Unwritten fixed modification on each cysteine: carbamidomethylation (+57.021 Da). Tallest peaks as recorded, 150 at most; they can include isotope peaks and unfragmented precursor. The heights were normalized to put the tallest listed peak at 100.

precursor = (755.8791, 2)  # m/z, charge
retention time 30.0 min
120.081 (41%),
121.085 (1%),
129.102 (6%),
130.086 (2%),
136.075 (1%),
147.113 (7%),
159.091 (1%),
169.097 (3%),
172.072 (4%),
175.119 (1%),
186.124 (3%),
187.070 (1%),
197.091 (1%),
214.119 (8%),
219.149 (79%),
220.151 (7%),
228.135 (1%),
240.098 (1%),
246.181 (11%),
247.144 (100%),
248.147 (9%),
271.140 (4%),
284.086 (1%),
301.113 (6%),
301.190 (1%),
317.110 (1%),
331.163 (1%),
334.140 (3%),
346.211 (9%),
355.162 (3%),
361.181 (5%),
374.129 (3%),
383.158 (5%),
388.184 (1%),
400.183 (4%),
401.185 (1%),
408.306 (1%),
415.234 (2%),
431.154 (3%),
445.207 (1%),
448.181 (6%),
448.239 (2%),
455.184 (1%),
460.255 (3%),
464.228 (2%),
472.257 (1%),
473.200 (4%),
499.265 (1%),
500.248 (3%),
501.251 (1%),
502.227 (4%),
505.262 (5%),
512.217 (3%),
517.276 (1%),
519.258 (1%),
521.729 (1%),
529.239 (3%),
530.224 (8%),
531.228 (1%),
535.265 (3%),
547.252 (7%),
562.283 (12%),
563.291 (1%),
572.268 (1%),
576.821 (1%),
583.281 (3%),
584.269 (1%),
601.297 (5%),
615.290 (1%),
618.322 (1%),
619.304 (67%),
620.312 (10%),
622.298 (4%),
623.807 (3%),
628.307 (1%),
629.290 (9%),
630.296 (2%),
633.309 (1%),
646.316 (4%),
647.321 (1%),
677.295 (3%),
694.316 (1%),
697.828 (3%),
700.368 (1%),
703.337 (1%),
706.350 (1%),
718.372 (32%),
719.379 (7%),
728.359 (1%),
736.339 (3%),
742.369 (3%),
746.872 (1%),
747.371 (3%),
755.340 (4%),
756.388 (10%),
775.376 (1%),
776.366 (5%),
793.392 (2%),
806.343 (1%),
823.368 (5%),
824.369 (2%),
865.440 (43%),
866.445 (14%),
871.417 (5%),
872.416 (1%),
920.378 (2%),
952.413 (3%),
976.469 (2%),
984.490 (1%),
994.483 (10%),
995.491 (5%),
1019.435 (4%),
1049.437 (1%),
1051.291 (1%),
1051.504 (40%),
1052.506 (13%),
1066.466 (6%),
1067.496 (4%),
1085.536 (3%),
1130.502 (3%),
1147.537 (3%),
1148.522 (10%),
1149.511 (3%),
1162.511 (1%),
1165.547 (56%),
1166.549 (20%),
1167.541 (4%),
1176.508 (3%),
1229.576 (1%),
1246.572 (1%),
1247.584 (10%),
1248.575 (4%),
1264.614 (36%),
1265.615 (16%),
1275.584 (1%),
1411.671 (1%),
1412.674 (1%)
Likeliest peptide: VFVNGEFVGGGSDVK
Match confidence: 0.99
Chemical formula: C68H103N17O22; Theoretical neutral mass: 1509.7464 Da; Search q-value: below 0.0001; From protein: Glutaredoxin-2, mitochondrial (NEZAVI_LOCUS13809, A0A9P0HP51); Residues: 144-158; Protein's organism: Nezara viridula; Observed mass: 1509.744 Da; Residues the ladder does not order: S12-D13
Annotation: 147.113 y1 +K, 246.181 y2 +V, 448.239 y4 +SD, 505.262 y5 +G, 562.283 y6 +G, 619.304 y7 +G, 718.372 y8 +V, 865.440 y9 +F, 994.483 y10 +E, 1051.504 y11 +G, 1165.547 y12 +N, 583.281 y12^2, 1264.614 y13 +V, 1411.671 y14 +F, 706.350 y14^2, 247.144 b2 +VF, 346.211 b3 +V, 460.255 b4 +N, 517.276 b5 +G, 646.316 b6 +E, 793.392 b7 +F, 129.102 y1-18, 130.086 y1-17, 601.297 y7-18, 700.368 y8-18, 976.469 y10-18, 1147.537 y12-18, 1148.522 y12-17, 623.807 y13-18^2, 697.828 y14-17^2, 499.265 b5-18, 500.248 b5-17, 628.307 b6-18, 629.290 b6-17, 775.376 b7-18, 776.366 b7-17, 219.149 a2, 618.322 a6, 746.872 precursor-18^2, 747.371 precursor-17^2, 172.072 internal NG, 186.124 internal VN-28, 187.070 internal GE, 214.119 internal VN, 271.140 internal VNG, 301.113 internal NGE, 317.110 internal GGSD, 334.140 internal GEF, 400.183 internal VNGE, 448.181 internal NGEF, 120.081 immonium F, 121.085 immonium F 13C, 220.151 a2 13C, 248.147 b2 13C, 401.185 internal VNGE 13C, 501.251 b5-17 13C, 563.291 y6 13C, 620.312 y7 13C, 630.296 b6-17 13C, 647.321 b6 13C, 719.379 y8 13C, 866.445 y9 13C, 995.491 y10 13C, 1052.506 y11 13C, 1166.549 y12 13C, 1265.615 y13 13C, 1412.674 y14 13C

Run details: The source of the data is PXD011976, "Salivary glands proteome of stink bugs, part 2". Origin (species): Nezara viridula. Sample conditions: material: salivary glands; sex and stage: mature female; extract: soluble protein extract, trypsin digest. Protease for the digest: trypsin. These spectra were measured on Q Exactive Plus.